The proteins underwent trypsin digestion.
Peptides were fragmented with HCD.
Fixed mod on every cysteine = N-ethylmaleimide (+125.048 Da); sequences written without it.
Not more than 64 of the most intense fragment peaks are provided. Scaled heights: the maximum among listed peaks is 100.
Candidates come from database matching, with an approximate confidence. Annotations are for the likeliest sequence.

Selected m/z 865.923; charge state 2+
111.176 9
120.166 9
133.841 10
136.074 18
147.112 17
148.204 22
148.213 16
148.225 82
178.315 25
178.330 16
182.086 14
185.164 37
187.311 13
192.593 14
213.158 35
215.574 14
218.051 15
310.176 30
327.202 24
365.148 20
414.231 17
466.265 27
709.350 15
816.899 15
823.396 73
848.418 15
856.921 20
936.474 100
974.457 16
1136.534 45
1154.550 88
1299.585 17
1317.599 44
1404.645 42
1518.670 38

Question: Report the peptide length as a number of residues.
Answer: Length: 14 residues.

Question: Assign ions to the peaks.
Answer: 147.112: y1 +K; 310.176: y2 +Y; 466.265: y4 +GV; 709.350: y6 +QD; 823.396: y7 +N; 936.474: y8 +I; 1154.550: y9 +W[Dioxidation]; 1317.599: y10 +Y; 1404.645: y11 +S; 1518.670: y12 +N; 213.158: b2 +VL; 327.202: b3 +N; 414.231: b4 +S; 1136.534: y9-H2O; 1299.585: y10-H2O; 185.164: a2; 856.921: prec-H2O^2; 365.148: internal-NSY; 136.074: imm(Y)

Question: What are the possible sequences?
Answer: VLNSYW[Dioxidation]INQDGVYK [0.90]

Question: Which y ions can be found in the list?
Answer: y1, y2, y4, y6, y7, y8, y9, y10, y11 and y12.